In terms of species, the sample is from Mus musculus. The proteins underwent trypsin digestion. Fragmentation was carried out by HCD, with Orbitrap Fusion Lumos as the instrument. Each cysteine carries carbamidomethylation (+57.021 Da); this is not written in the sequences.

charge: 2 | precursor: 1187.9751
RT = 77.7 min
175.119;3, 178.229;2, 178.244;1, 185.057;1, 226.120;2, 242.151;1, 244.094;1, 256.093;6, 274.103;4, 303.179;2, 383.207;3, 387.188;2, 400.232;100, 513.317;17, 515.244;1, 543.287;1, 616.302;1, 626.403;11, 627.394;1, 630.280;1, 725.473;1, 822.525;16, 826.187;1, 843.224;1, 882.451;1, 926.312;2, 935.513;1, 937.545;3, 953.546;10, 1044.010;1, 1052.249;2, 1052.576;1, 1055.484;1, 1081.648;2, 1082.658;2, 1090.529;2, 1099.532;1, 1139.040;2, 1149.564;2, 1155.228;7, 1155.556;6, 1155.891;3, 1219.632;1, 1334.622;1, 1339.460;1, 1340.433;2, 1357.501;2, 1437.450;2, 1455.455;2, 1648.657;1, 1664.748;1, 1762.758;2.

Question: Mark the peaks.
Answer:
y1+ +R	175.12
y3+ +GA	303.18
y4+ +P	400.23
y5+ +I	513.32
y6+ +L	626.40
y7+ +V	725.47
y8+ +P	822.53
y9+ +D	937.55
y10+ +D	1052.58
y12+ +S(ph)D	1334.62
b3+ +DSA	274.10
b4+ +L	387.19
b5+ +Q	515.24
b6+ +D	630.28
b8+ +T(ph)D	926.31
y4-NH3+	383.21
b2-H2O+	185.06
b3-H2O+	256.09
b12-H3PO4+	1340.43
b13-H3PO4+	1455.46
internal PGA	226.12
internal LQ	242.15
internal QD	244.09

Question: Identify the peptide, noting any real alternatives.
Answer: DSALQDT(ph)DDS(ph)DDDPVLIPGAR (near certain)